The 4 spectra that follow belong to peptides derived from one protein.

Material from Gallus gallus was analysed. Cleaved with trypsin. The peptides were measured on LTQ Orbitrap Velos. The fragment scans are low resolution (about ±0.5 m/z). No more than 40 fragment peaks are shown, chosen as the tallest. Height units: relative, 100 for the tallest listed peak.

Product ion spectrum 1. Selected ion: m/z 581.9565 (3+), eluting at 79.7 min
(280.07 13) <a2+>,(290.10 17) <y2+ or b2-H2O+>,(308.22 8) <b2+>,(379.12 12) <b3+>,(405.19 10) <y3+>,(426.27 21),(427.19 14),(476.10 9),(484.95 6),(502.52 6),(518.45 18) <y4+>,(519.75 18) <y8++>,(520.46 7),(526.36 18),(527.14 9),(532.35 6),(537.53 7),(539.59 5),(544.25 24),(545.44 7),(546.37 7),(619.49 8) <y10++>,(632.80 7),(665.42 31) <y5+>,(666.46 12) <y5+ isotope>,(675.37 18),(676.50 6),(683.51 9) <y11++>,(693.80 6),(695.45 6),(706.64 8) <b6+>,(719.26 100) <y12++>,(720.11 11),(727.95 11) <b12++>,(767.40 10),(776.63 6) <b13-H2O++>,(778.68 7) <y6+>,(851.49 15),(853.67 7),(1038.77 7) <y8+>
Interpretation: C[Carbamidomethyl]FAQAKPYIFLDDR
Est. probability: 0.99
Runners-up: none found

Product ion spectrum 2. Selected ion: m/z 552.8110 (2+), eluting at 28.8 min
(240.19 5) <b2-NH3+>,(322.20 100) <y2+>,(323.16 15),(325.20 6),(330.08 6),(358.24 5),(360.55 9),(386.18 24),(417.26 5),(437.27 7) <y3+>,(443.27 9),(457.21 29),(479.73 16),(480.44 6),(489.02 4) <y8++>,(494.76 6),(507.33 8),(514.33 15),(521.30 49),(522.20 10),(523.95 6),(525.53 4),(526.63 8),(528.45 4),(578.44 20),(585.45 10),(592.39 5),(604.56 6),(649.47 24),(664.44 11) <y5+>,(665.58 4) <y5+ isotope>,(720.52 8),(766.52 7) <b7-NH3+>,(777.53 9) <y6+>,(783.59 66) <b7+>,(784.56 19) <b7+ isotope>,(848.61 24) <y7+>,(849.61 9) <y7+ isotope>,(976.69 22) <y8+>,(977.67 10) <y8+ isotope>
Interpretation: KQAIQVDFR
Est. probability: 0.99
Runners-up: none found

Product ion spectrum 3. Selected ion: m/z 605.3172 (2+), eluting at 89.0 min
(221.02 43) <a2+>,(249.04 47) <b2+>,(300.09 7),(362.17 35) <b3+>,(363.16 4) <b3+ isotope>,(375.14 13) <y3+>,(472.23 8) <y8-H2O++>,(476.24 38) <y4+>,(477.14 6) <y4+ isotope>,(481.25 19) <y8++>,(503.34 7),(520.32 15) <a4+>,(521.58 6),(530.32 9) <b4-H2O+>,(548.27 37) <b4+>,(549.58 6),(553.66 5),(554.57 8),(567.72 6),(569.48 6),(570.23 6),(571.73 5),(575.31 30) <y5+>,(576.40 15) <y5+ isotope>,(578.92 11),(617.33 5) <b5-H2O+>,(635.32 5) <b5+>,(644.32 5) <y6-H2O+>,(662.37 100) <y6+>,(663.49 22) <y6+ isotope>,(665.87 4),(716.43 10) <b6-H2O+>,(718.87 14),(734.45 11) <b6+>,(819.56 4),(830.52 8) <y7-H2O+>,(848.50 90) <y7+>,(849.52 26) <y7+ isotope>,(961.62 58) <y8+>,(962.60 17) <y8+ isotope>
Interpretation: TFLWSVTAER
Est. probability: 0.99
Runners-up: none found

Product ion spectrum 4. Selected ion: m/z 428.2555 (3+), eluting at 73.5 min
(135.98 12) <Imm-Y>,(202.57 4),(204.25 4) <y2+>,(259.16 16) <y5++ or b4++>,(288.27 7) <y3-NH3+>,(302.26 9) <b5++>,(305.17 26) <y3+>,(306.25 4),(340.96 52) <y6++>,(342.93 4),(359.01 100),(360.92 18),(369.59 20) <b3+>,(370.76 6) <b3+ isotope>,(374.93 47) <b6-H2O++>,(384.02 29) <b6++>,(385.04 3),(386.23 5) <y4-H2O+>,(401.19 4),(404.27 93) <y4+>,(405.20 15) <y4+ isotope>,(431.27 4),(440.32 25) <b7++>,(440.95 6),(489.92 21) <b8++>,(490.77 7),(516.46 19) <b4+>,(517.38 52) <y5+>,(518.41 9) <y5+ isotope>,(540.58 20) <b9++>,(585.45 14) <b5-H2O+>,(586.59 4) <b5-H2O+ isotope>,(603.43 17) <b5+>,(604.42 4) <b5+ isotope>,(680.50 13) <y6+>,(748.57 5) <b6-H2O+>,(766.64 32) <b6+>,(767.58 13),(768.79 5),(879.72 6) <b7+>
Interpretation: RVIFSYLVTGK
Est. probability: 0.99
Runners-up: none found

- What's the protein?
  Alpha-2-macroglobulin like 1 (A2ML1, A0A8V0ZQ48).

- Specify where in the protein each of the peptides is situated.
  KQAIQVDFR (44-52), RVIFSYLVTGK (64-74), TFLWSVTAER (427-436), CFAQAKPYIFLDDR (619-632).

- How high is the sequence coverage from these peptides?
  The protein has 1028 residues and they cover 44 of them (4%).